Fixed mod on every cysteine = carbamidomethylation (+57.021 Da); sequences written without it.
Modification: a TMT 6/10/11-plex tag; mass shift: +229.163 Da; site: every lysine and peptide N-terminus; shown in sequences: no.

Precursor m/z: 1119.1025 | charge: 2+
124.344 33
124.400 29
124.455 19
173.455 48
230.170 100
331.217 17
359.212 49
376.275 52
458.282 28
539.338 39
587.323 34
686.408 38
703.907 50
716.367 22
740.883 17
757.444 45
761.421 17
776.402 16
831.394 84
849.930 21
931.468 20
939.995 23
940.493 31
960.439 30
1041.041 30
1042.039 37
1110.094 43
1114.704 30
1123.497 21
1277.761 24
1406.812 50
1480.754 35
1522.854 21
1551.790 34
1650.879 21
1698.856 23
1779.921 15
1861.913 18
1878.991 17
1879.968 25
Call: EVEEDEYKAFYK
Estimated confidence: almost certain
Modified residues: only the fixed ones
Backbone bonds with an ion: 11 of 11
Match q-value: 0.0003
Protein match: Endoplasmin (HSP90B1, P14625)
Protein's organism: Homo sapiens
Precursor neutral mass: 2236.190 Da
Labelled peaks:
230.170: intact tag
831.394: b5
376.275: y1
703.907: y7 2+
1406.812: y7
359.212: b1
757.444: y4
1110.094: precursor-H2O 2+
539.338: y2
686.408: y3
1480.754: b8
1551.790: b9
587.323: b3
940.493: y11 2+ isotope
1114.704: y5
960.439: b6
458.282: b2
1277.761: y6
939.995: y11 2+
1698.856: b10
716.367: b4
1123.497: b7
849.930: b10 2+
1650.879: y9
931.468: b11 2+
1861.913: b11
331.217: a1
1878.991: y11
761.421: y8 2+
740.883: b8 2+
776.402: b9 2+
1779.921: y10

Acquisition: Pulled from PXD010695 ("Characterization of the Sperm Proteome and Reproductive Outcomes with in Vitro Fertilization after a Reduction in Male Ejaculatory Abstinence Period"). Biological source: Homo sapiens. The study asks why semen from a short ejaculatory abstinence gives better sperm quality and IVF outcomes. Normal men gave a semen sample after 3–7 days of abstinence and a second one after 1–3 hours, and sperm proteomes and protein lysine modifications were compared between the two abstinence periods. Sample details: material: sperm from semen; clinical group: normal. Digest: trypsin. Acquisition: HCD on Orbitrap Fusion.